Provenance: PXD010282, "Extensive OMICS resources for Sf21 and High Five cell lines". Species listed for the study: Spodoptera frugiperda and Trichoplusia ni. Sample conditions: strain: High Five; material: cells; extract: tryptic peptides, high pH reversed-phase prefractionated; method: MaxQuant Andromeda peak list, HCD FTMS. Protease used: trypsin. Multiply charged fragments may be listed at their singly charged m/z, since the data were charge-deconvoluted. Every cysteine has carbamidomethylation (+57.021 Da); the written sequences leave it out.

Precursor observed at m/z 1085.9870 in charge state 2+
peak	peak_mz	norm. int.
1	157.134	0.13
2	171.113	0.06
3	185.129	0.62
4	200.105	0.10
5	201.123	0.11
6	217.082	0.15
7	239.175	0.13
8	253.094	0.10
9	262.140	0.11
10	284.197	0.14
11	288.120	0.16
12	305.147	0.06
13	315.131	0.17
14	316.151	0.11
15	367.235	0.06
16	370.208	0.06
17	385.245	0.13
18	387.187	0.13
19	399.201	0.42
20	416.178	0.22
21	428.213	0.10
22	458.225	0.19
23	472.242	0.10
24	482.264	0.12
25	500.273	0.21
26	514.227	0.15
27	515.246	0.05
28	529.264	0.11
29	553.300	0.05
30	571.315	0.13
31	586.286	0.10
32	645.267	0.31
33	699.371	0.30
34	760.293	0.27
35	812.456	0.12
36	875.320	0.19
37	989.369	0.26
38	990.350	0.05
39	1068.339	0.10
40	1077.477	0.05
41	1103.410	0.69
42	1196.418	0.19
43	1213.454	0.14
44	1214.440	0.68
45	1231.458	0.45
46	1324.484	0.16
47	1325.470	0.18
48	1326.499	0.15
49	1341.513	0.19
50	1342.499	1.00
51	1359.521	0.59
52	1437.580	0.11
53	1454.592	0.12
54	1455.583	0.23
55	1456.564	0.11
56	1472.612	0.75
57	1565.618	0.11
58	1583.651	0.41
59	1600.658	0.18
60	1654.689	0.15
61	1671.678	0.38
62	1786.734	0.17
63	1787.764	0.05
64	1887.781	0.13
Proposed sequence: IAVTDAQLQQNNDDMDHDK
Reliability: high, 99%
Precursor mass error: -0.1 ppm | Matched intensity: 83% | Backbone bonds with an ion: 16 of 18 | Protein match: E1 ubiquitin-activating enzyme (LOC113501820, A0A7E5WEQ8) | Location: 795-813 | Species: Trichoplusia ni | Observed mass: 2169.959 Da
Fragment assignments: y(2)+ = 262.14 | y(3)+ = 399.20 | y(4)+ = 514.23 | y(5)+ = 645.27 | y(6)+ = 760.29 | y(7)+ = 875.32 | y(8)+ = 989.37 | y(9)+ = 1103.41 | y(10)+ = 1231.46 | y(11)+ = 1359.52 | y(12)+ = 1472.61 | y(13)+ = 1600.66 | y(15)+ = 1786.73 | y(16)+ = 1887.78 | b(2)+ = 185.13 | b(3)+ = 284.20 | b(4)+ = 385.25 | b(5)+ = 500.27 | b(6)+ = 571.32 | b(7)+ = 699.37 | b(8)+ = 812.46 | y(10)-H2O+ = 1213.45 | y(10)-NH3+ = 1214.44 | y(11)-H2O+ = 1341.51 | y(11)-NH3+ = 1342.50 | y(12)-H2O+ = 1454.59 | y(12)-NH3+ = 1455.58 | y(13)-NH3+ = 1583.65 | y(14)-NH3+ = 1654.69 | b(4)-H2O+ = 367.24 | b(5)-H2O+ = 482.26 | b(6)-H2O+ = 553.30 | a(2)+ = 157.13 | p-NH3++ = 1077.48 | int. AV = 171.11 | int. AQ = 200.11 | int. VT = 201.12 | int. TD = 217.08 | int. DH = 253.09 | int. TDA = 288.12 | int. DAQ = 315.13 | int. VTD = 316.15 | int. QLQ = 370.21 | int. AVTD = 387.19 | int. TDAQ = 416.18 | int. DAQL = 428.21